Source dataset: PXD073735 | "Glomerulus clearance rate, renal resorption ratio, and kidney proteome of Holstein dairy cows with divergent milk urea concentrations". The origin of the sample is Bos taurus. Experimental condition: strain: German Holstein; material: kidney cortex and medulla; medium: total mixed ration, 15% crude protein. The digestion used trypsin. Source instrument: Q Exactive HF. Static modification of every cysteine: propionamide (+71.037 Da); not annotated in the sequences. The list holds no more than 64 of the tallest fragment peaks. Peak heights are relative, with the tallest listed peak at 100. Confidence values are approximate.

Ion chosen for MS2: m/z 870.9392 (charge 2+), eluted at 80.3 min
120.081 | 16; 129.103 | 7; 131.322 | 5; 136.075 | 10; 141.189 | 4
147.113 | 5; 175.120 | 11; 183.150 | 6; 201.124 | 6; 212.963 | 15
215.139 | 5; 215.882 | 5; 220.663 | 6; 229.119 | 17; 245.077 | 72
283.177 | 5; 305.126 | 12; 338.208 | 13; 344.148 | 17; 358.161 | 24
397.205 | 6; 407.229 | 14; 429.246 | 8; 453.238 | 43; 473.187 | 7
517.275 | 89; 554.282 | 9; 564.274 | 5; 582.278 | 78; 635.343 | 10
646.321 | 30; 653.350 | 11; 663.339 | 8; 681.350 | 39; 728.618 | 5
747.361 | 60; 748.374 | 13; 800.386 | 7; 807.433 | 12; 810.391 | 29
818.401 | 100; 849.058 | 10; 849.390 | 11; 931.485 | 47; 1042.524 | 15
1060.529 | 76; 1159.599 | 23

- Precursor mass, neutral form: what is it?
  1739.864 Da, where the mass equals 2 times (m/z − 1.00728).

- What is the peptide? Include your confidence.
  [Gln->pyro-Glu]-QLLDEVEIATEPTGSR - 0.99

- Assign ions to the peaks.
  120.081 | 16 ?; 129.103 | 7 ?; 131.322 | 5 ?; 136.075 | 10 ?; 141.189 | 4 ?
147.113 | 5 ?; 175.120 | 11 y1; 183.150 | 6 ?; 201.124 | 6 LD-CO internal; 212.963 | 15 ?
215.139 | 5 ?; 215.882 | 5 ?; 220.663 | 6 ?; 229.119 | 17 LD internal; 245.077 | 72 DE internal
283.177 | 5 ?; 305.126 | 12 ?; 338.208 | 13 b3; 344.148 | 17 DEV internal; 358.161 | 24 LDE internal
397.205 | 6 ?; 407.229 | 14 ?; 429.246 | 8 ?; 453.238 | 43 b4; 473.187 | 7 DEVE internal
517.275 | 89 y5; 554.282 | 9 a5; 564.274 | 5 b5-H2O; 582.278 | 78 b5; 635.343 | 10 ?
646.321 | 30 y6; 653.350 | 11 a6; 663.339 | 8 b6-H2O; 681.350 | 39 b6; 728.618 | 5 ?
747.361 | 60 y7; 748.374 | 13 ?; 800.386 | 7 y8-H2O; 807.433 | 12 ?; 810.391 | 29 b7
818.401 | 100 y8; 849.058 | 10 ?; 849.390 | 11 ?; 931.485 | 47 y9; 1042.524 | 15 y10-H2O
1060.529 | 76 y10; 1159.599 | 23 y11

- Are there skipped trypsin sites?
  None were missed.